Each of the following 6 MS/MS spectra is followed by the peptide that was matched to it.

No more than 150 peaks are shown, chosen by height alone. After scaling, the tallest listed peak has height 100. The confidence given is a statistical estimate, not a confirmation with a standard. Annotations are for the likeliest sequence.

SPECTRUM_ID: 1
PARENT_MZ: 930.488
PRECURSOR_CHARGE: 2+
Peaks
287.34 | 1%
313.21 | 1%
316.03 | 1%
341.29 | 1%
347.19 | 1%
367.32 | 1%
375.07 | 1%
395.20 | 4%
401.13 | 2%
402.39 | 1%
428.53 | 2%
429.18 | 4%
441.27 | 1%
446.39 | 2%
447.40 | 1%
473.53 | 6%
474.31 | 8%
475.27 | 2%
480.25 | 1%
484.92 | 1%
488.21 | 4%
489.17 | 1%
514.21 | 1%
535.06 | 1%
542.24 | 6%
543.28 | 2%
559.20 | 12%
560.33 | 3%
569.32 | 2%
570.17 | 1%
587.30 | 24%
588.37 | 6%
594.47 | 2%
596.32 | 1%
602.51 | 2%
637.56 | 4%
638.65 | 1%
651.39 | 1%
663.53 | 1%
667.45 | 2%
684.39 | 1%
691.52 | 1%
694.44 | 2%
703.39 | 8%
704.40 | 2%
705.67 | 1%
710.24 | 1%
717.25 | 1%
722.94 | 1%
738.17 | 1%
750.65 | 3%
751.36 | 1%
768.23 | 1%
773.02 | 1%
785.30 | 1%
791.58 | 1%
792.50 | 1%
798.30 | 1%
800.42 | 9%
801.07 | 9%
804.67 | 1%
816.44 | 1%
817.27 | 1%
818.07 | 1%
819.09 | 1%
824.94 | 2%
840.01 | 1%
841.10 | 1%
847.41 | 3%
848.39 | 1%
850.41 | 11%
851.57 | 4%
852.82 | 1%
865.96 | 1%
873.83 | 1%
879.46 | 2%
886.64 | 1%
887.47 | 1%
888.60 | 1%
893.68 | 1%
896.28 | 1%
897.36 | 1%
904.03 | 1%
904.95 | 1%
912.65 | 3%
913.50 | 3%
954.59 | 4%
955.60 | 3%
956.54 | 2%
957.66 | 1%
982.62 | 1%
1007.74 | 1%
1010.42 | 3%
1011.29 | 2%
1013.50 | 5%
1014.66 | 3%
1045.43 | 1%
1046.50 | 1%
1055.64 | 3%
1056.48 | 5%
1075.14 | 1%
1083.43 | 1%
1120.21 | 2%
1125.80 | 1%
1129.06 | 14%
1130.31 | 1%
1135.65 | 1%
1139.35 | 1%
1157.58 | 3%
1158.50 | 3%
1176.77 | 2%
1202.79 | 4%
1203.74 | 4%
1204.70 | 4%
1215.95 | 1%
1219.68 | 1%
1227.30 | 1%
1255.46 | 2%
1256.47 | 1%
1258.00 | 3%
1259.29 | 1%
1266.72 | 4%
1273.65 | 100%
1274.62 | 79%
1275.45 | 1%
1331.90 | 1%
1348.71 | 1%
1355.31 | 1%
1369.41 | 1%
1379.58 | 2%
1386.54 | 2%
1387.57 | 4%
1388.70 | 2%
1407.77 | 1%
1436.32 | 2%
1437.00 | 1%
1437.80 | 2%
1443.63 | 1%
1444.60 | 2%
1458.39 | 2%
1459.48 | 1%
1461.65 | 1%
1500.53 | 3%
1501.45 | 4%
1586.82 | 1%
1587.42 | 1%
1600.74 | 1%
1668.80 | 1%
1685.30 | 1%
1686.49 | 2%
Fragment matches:
y_6: 703.39
y_7: 850.41
y_8: 1013.50
y_10: 1273.65
y_10^2+: 637.56
y_14^2+: 800.42
b_5: 474.31
b_6: 587.30
b_8: 847.41
b_9: 1010.42
b_10: 1157.58
b_12: 1387.57
a_5: 446.39
b_5 isotope: 475.27
b_6 isotope: 588.37
y_6 isotope: 704.40
b_8 isotope: 848.39
y_7 isotope: 851.57
b_9 isotope: 1011.29
y_8 isotope: 1014.66
y_10 isotope: 1274.62
b_12 isotope: 1388.70
Assignment: IFVGGLPYYFTEAQVR 0.99

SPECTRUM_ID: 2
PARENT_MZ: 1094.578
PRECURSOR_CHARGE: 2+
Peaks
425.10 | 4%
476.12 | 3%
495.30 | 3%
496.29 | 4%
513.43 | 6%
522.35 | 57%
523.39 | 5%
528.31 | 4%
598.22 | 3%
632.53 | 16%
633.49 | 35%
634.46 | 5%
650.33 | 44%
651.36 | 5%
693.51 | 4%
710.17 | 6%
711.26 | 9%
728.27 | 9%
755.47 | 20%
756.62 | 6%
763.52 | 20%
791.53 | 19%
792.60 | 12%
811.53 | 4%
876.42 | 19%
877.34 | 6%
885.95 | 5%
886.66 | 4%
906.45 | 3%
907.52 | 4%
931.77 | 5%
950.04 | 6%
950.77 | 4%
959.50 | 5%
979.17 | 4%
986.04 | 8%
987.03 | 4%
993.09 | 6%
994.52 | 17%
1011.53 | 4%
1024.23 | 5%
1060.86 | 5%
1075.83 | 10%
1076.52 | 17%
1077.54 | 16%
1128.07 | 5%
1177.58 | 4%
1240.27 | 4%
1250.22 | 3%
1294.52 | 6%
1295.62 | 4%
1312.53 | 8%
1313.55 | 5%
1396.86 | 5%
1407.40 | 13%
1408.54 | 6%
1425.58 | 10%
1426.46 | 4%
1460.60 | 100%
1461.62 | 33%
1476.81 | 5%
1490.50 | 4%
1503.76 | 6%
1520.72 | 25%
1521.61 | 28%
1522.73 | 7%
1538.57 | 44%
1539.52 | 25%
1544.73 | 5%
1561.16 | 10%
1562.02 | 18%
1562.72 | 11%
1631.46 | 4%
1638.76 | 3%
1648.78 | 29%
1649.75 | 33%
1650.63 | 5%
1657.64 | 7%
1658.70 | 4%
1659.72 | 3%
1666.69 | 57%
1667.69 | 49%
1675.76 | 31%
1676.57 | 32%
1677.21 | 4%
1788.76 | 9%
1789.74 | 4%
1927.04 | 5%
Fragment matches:
y_3: 425.10
y_4: 522.35
y_5: 650.33
y_6: 763.52
y_7: 876.42
y_9: 1076.52
y_10: 1177.58
y_13: 1460.60
y_14: 1562.02
y_15: 1675.76
y_16: 1788.76
b_5: 513.43
b_7: 728.27
b_10: 1011.53
b_13: 1312.53
b_14: 1425.58
b_15: 1538.57
b_16: 1666.69
b_18: 1927.04
y_14-NH3: 1544.73
y_15-H2O: 1657.64
b_5-H2O: 495.30
b_5-NH3: 496.29
b_7-NH3: 711.26
b_13-H2O: 1294.52
b_15-H2O: 1520.72
b_15-NH3: 1521.61
b_16-H2O: 1648.78
b_16-NH3: 1649.75
y_18^2+ or b_10-NH3: 994.52
y_4 isotope: 523.39
y_5 isotope: 651.36
y_7 isotope: 877.34
b_13 isotope: 1313.55
b_14 isotope: 1426.46
y_13 isotope: 1461.62
b_15-NH3 isotope: 1522.73
b_15 isotope: 1539.52
b_16-NH3 isotope: 1650.63
b_16 isotope: 1667.69
y_15 isotope: 1676.57
y_16 isotope: 1789.74
Assignment: SIAQINTPDATSLLIQPYDK 0.99

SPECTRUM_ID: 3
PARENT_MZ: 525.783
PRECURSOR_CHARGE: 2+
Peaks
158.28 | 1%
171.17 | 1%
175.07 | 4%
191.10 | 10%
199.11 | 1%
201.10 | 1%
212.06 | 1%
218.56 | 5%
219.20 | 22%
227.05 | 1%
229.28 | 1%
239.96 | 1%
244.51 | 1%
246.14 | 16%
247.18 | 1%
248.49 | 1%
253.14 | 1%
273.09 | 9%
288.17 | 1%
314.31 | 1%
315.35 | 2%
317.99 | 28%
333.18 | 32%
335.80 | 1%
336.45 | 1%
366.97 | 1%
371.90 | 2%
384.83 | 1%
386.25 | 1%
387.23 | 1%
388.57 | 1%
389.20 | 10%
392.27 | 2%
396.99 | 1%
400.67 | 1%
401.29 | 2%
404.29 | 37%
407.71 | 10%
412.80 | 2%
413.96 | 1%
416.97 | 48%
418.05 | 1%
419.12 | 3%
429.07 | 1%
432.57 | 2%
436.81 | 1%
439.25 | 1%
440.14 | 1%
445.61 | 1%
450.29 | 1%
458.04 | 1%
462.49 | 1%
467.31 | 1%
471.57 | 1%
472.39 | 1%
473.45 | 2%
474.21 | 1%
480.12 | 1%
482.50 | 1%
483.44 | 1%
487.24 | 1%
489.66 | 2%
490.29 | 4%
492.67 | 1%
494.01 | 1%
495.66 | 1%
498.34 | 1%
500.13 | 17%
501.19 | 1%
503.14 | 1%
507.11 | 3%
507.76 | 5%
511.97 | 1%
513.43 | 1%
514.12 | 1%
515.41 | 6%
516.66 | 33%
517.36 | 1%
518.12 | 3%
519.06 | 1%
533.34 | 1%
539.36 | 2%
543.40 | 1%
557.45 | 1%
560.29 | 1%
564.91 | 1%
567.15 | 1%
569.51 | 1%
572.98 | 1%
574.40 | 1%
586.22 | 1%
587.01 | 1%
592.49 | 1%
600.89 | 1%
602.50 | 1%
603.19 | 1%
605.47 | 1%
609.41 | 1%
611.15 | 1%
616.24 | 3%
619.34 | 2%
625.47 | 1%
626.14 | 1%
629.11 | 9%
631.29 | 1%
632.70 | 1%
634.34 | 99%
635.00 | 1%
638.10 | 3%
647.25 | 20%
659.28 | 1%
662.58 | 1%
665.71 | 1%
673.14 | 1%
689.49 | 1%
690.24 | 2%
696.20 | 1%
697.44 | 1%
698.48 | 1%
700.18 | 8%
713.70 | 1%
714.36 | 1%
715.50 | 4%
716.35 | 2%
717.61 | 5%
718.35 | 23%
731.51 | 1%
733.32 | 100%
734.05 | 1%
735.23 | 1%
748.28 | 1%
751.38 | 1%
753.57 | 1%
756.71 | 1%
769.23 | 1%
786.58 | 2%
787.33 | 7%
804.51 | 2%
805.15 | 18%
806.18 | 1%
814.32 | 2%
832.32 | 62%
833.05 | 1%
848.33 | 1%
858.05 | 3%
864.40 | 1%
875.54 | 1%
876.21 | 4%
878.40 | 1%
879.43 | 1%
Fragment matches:
y_1: 175.07
y_2: 246.14
y_3: 333.18
y_4: 404.29
y_6: 634.34
y_7: 733.32
y_8: 832.32
b_2: 219.20
b_3: 317.99
b_5: 518.12
b_6: 647.25
b_7: 718.35
b_8: 805.15
b_9: 876.21
y_6-H2O: 616.24
y_7-H2O: 715.50
y_8-H2O: 814.32
y_8-H2O^2+: 407.71
b_5-H2O: 500.13
b_6-H2O: 629.11
b_7-H2O: 700.18
b_8-H2O: 787.33
a_2: 191.10
a_4: 389.20
y_8^2+ or b_4: 416.97
parent-H2O^2+: 516.66
b_5-H2O isotope: 501.19
b_5 isotope: 519.06
y_7-H2O isotope: 716.35
b_8 isotope: 806.18
Assignment: AFVVTEASAR 0.99

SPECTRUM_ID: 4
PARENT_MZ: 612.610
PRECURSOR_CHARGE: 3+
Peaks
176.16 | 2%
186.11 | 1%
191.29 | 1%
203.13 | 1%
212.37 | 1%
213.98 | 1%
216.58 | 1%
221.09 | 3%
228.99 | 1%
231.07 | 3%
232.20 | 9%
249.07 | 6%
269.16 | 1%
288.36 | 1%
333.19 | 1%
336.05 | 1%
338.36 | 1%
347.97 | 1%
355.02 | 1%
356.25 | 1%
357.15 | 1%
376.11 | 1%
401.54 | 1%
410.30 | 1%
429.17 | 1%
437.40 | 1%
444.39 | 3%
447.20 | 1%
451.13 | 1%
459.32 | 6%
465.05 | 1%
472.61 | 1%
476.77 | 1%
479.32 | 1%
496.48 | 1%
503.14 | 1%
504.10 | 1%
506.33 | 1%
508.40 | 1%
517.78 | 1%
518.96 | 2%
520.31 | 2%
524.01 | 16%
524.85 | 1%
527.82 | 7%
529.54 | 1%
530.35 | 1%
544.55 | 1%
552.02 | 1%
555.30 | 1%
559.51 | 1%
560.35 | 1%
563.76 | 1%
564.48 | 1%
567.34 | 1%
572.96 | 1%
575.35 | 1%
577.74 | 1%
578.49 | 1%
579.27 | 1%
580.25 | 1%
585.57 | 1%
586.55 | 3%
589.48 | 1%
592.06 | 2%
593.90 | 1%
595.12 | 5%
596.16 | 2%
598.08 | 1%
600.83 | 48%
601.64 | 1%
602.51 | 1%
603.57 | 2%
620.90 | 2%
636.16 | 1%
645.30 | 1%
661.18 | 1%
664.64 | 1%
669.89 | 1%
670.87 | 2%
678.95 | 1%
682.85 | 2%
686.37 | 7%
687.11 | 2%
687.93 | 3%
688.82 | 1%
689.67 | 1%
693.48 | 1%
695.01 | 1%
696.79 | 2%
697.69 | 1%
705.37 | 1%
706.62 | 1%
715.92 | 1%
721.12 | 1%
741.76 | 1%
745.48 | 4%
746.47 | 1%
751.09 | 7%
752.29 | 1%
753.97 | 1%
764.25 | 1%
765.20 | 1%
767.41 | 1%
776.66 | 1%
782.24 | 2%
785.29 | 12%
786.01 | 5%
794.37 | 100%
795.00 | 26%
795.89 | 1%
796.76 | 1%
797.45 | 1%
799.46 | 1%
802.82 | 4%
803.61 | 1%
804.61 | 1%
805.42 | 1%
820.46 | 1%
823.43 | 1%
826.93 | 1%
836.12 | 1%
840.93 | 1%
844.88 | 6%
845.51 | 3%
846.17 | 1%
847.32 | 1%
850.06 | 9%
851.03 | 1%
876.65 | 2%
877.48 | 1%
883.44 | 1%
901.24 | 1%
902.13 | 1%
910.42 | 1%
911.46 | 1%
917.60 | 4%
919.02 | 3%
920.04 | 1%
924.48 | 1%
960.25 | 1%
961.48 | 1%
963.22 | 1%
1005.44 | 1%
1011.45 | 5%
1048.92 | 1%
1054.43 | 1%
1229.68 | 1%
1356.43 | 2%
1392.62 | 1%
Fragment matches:
y_2: 232.20
y_4: 444.39
y_8: 917.60
y_8^2+: 459.32
y_9^2+: 527.82
y_11^2+: 686.37
y_12^2+: 751.09
y_13^2+: 794.37
y_14^2+: 844.88
b_2: 249.07
b_12^2+: 745.48
b_13^2+: 802.82
y_13-H2O^2+: 785.29
y_13-H2O^3+: 524.01
b_2-H2O: 231.07
b_11-H2O^2+: 687.93
a_2: 221.09
Assignment: FTSEMWHPNVYPDGR 0.99

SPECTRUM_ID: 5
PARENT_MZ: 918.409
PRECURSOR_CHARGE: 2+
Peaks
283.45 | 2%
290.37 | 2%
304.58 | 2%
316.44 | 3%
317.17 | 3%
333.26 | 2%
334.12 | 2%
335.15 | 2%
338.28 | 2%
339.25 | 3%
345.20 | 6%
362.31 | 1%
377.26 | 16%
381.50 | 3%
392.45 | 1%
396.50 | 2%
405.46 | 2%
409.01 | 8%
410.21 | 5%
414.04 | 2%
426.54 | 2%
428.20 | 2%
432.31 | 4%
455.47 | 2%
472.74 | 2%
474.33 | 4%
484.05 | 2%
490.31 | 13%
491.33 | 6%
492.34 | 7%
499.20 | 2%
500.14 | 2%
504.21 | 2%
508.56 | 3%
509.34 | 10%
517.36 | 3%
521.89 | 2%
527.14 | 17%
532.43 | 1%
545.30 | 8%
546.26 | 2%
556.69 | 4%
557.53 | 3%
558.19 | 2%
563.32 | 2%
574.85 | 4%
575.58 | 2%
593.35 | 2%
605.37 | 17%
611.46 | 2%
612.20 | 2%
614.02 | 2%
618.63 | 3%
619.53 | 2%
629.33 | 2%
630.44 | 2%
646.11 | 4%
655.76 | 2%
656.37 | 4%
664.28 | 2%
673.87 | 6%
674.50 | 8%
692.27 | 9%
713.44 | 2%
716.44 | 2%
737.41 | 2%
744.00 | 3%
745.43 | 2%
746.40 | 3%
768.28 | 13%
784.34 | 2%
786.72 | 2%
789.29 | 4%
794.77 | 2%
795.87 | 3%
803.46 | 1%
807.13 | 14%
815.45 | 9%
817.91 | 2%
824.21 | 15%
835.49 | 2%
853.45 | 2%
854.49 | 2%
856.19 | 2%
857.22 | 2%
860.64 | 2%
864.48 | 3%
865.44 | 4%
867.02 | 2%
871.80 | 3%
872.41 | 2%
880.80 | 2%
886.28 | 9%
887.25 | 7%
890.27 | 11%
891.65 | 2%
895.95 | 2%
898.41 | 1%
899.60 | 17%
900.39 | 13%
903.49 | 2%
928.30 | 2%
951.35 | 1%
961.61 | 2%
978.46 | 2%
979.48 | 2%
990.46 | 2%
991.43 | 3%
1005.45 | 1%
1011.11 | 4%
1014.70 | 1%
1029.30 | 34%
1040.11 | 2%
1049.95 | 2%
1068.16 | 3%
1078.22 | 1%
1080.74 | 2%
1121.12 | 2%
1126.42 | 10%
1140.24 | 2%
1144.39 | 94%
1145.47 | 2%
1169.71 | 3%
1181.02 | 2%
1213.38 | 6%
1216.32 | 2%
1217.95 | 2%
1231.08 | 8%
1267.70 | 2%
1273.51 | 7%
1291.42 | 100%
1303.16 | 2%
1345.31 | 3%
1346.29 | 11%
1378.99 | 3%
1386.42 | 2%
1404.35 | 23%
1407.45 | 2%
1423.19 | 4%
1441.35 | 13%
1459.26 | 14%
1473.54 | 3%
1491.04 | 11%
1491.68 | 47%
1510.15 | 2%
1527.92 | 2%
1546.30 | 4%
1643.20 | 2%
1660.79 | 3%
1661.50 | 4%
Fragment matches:
y_3: 377.26
y_4: 490.31
y_5: 605.37
y_6: 768.28
y_8: 1029.30
y_9: 1144.39
y_10: 1291.42
y_11: 1404.35
y_12: 1491.68
y_12^2+: 746.40
y_13^2+: 795.87
y_14^2+: 824.21
b_4: 345.20
b_5: 432.31
b_6: 545.30
b_7: 692.27
b_8: 807.13
b_12: 1346.29
b_15: 1661.50
y_9-H2O: 1126.42
y_10-H2O: 1273.51
y_12-H2O: 1473.54
y_14-H2O^2+: 815.45
b_6-H2O: 527.14
b_7-H2O: 674.50
b_8-H2O: 789.29
b_9-H2O: 890.27
b_11-H2O: 1213.38
b_13-H2O: 1441.35
a_4: 317.17
a_6: 517.36
b_6 isotope: 546.26
y_9 isotope: 1145.47
Assignment: TSGVSLFDTC(+57.02)YDLSDR 0.99

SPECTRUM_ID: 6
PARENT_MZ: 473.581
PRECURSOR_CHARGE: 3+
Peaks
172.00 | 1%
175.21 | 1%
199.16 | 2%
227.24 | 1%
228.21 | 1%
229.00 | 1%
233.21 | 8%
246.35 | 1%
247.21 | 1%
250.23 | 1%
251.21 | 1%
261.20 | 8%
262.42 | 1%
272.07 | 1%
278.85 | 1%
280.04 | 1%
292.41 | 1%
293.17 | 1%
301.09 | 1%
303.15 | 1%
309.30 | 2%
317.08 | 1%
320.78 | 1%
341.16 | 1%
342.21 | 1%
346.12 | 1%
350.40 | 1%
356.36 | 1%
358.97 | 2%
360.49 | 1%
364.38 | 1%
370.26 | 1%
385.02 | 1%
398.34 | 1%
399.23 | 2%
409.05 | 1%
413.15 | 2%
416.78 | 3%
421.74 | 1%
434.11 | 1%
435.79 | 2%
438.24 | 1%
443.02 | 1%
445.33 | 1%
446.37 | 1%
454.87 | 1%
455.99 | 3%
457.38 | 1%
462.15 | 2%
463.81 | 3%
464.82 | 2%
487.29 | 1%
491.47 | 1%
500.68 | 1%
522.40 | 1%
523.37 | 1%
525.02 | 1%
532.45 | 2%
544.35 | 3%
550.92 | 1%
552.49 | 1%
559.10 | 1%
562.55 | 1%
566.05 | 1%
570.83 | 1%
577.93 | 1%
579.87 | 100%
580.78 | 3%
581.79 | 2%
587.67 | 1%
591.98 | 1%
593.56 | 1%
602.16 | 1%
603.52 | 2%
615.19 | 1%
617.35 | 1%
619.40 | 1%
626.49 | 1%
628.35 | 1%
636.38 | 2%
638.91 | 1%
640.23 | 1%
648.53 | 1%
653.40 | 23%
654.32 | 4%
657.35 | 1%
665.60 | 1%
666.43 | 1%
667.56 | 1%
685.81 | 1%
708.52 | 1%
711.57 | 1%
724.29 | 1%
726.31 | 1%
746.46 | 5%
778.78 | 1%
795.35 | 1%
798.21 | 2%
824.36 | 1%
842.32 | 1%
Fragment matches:
y_10^2+: 544.35
y_11^2+: 579.87
y_12^2+: 653.40
b_2: 261.20
a_2: 233.21
Assignment: LFANMMAGHSLVK 0.99

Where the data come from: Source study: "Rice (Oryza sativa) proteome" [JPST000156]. Sample: Oryza sativa. Tryptic digests of cultured rice cell proteins, optionally fractionated by SCX or IEF; nanoLC-MS/MS on an LTQ Orbitrap hybrid ion trap-orbitrap. The protease used was trypsin. Instrument used: LTQ Orbitrap. MS2 resolution: low (0.5 m/z tolerance).